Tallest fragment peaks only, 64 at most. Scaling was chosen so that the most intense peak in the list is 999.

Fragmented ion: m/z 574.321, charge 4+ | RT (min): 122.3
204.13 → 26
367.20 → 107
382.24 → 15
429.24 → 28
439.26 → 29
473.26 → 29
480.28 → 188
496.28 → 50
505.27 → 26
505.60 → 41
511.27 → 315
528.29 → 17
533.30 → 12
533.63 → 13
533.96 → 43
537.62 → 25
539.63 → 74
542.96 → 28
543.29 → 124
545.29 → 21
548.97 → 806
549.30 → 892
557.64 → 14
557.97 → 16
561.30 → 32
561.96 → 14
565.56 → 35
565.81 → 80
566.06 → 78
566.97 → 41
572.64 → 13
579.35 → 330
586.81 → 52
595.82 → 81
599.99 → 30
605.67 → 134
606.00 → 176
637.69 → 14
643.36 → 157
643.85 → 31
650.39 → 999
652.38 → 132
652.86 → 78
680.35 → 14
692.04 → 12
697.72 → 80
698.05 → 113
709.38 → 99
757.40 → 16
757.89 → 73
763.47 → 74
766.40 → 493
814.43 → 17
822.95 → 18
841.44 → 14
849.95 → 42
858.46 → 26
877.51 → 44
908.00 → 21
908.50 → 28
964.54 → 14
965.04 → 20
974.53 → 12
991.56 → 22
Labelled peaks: y2 +GK (204.13) | y3 +Y (367.20) | y4 +L (480.28) | y5 +V (579.35) | y6 +A (650.39) | y7 +L (763.47) | y7++ (382.24) | y8 +N (877.51) | y8++ (439.26) | y9 +N (991.56) | y9++ (496.28) | b5 (543.29) | b6 +H (680.35) | b11++ (545.29) | b12++ +T (595.82) | b14++ +LN (709.38) | b14+++ (473.26) | b15++ +N (766.40) | b15+++ (511.27) | b16++ +L (822.95) | b16+++ (548.97) | b17++ +A (858.46) | b17+++ (572.64) | b18++ +V (908.00) | b18+++ (605.67) | b19++ +L (964.54) | b19+++ (643.36) | b20+++ +Y (697.72) | y9-NH3 (974.53) | b12-H2O++ (586.81) | b13-NH3++ (643.85) | b15-H2O++ (757.40) | b15-NH3++ (757.89) | b16-NH3++ (814.43) | b17-NH3++ (849.95) | b16+++ 13C (549.30) | b18+++ 13C (606.00) | b20+++ 13C (698.05) | b18++ 13C (908.50) | b19++ 13C (965.04)
Sequences that fit:
* TLGRDHPAVAATLNNLAVLYGK	99%
Modifications: none | Chemical formula: C102H168N30O30 | Explained intensity: 87% | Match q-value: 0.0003 | Precursor neutral mass: 2293.255 Da

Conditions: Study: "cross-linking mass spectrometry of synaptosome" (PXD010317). The sample originates from Mus musculus. Cross-linking mass spectrometry with the MS-cleavable cross-linker DSSO was used to map protein-protein interactions and complex architecture in synaptosome and microsome fractions from mouse hippocampus and cerebellum. Each preparation was fractionated by strong cation exchange and the later, higher-charged fractions were analysed by LC-MS. Protein cleavage by trypsin. Run on LTQ Orbitrap Elite, fragmented with CID.